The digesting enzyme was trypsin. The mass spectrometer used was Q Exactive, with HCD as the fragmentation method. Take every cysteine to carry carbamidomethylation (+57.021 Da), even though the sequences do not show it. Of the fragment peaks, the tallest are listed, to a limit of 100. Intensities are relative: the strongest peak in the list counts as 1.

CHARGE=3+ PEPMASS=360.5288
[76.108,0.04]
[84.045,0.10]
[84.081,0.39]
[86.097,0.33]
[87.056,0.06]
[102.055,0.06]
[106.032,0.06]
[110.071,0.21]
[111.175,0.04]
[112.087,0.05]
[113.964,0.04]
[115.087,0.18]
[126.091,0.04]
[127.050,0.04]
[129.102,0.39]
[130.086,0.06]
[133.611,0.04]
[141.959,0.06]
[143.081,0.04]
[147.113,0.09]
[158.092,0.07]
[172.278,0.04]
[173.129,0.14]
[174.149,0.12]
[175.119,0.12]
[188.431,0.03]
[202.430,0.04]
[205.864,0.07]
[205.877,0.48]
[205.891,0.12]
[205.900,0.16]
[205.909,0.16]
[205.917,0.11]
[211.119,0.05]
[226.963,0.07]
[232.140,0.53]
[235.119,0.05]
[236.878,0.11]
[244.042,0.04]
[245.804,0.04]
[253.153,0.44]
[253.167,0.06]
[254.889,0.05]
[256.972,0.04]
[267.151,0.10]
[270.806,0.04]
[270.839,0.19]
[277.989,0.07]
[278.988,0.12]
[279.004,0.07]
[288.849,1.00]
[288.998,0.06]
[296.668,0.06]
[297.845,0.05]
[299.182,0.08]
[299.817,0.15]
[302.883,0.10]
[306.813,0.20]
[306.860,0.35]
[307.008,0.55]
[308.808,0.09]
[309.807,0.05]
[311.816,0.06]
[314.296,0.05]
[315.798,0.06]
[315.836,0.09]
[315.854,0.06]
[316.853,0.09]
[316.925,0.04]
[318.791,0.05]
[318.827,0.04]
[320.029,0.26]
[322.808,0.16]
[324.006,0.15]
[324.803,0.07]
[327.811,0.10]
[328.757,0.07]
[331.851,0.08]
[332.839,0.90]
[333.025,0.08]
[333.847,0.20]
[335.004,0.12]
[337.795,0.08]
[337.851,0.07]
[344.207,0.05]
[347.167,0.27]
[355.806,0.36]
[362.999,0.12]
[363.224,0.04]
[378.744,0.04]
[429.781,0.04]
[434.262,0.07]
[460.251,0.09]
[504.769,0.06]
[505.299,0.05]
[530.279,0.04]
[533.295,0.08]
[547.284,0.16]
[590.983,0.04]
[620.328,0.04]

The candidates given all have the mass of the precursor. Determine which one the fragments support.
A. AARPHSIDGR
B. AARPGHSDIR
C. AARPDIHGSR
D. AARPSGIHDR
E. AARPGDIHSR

Best fit: A
Matches (b and y ions) = 11 for A, 4 for B, 4 for C, 4 for D and 4 for E.

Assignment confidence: 0.99
Marked peaks:
| m/z | ion |
|---|---|
| 86.097 | Imm-L/I |
| 110.071 | Imm-H |
| 112.087 | Imm-R-NH3 |
| 115.087 | a2 |
| 143.081 | b2 |
| 158.092 | y1-NH3 |
| 175.119 | y1 |
| 232.140 | y2 |
| 267.151 | b5²⁺ |
| 299.182 | b3 |
| 347.167 | y3 |
| 460.251 | y4 |
| 504.769 | y9²⁺ |
| 505.299 | a5 |
| 533.295 | b5 |
| 547.284 | y5 |
| 620.328 | b6 |